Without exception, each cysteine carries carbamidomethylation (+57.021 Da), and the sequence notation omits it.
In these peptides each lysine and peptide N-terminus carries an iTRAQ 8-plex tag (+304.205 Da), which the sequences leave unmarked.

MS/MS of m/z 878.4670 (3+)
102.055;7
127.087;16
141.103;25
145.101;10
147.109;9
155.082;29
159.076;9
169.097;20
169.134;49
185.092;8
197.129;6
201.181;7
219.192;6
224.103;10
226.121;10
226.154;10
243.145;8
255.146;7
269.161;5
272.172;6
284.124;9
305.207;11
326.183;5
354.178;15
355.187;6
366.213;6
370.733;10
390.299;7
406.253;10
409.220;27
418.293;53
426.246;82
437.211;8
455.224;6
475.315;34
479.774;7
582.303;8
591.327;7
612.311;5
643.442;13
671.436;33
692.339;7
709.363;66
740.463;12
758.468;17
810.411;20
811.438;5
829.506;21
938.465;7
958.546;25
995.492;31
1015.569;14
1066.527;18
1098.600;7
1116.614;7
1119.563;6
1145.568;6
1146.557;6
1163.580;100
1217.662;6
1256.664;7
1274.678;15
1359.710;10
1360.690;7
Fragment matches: 102.055 E immonium; 127.087 internal GP-CO; 141.103 internal PA-CO; 155.082 internal GP; 159.076 internal SA; 169.097 internal PA; 169.134 internal PV-CO; 197.129 internal PV; 255.146 y2-NH3; 272.172 y2; 284.124 internal PGE; 354.178 internal PAGQ; 355.187 y7²⁺; 390.299 a1; 409.220 y4-NH3; 418.293 b1; 426.246 y4; 455.224 internal PAGQT; 475.315 b2; 582.303 y12²⁺; 612.311 y6; 643.442 a4; 671.436 b4; 692.339 y7-NH3; 709.363 y7; 740.463 b5-H2O; 758.468 b5; 810.411 y8; 829.506 b6; 938.465 y9; 958.546 b7; 995.492 y10; 1015.569 b8; 1066.527 y11; 1098.600 b9-H2O; 1116.614 b9; 1145.568 y12-H2O; 1146.557 y12-NH3; 1163.580 y12; 1217.662 b10; 1256.664 b11-H2O; 1274.678 b11; 1359.710 y14
Best match: LGPVSAEGTTGPVPAGQTPGEPGPR
Confidence: 99%
Modifications: only the fixed ones
Elemental formula: C107[13C]7H185N32[15N]O38
Calculated monoisotopic mass: 2632.3763 Da
Precursor error: +1.1 ppm
Share of listed intensity explained: 84%
Cleavages seen: 19 of 24
Protein match: Tenascin XB (A0A8C2S995)
Residues: 143-167

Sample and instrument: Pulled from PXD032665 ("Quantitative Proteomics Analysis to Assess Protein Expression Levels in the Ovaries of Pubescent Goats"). organism=Capra hircus. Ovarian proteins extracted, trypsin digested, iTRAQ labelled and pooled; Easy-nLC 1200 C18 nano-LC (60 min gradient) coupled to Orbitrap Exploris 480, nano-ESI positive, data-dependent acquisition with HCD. The sample: strain: Anhui white goat; material: ovary; itraq mix: prepubertal and pubertal ovaries. Protease for the digest: trypsin.